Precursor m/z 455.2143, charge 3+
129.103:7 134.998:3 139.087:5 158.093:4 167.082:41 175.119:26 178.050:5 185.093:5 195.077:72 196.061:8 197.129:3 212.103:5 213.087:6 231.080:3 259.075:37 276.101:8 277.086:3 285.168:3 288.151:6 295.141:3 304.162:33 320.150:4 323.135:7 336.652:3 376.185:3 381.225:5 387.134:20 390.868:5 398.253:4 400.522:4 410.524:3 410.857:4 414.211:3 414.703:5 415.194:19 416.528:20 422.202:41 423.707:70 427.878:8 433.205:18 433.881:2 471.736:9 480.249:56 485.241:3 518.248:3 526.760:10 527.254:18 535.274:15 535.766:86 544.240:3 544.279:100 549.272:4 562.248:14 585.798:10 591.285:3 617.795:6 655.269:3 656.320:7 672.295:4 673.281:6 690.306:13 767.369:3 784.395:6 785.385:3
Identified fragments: {"175.119": "y1 +R", "304.162": "y2 +E", "433.205": "y3 +E", "562.248": "y4 +E", "690.306": "y5 +Q", "423.707": "y6^2 +R", "480.249": "y7^2 +L", "544.279": "y8^2 +Q", "617.795": "y9^2 +M(ox)", "277.086": "b2 +EM(ox)", "158.093": "y1-NH3", "415.194": "y3-H2O", "544.240": "y4-H2O", "672.295": "y5-H2O", "673.281": "y5-NH3", "336.652": "y5-H2O^2", "414.703": "y6-H2O^2", "471.736": "y7-NH3^2", "535.274": "y8-H2O^2", "535.766": "y8-NH3^2", "585.798": "y9-CH4SO^2", "213.087": "b2-CH4SO", "259.075": "b2-H2O", "387.134": "b3-H2O", "656.320": "b5-H2O", "433.881": "p-CH4SO^3", "276.101": "M(ox)Q internal", "285.168": "RQ internal", "398.253": "QLR internal", "414.211": "RQE internal"}
Possible sequences:
1) EM(ox)QLRQEEER (confidence 99%)
Calculated mass: 1362.6198 Da; Source protein: Splicing factor, proline- and glutamine-rich (SFPQ, P23246); Protein positions: 562-571; Taxon: Homo sapiens

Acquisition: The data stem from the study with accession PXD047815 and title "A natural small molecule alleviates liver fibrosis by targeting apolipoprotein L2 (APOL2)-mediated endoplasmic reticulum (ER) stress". The sample derives from Homo sapiens. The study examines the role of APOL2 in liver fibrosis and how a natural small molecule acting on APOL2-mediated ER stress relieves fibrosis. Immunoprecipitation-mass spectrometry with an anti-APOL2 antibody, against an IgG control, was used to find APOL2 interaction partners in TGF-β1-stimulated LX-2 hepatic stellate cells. Sample conditions: strain: LX-2; material: cell lysate; treatment: TGF-β1. Protease: trypsin. Which instrument and fragmentation? Q Exactive and HCD.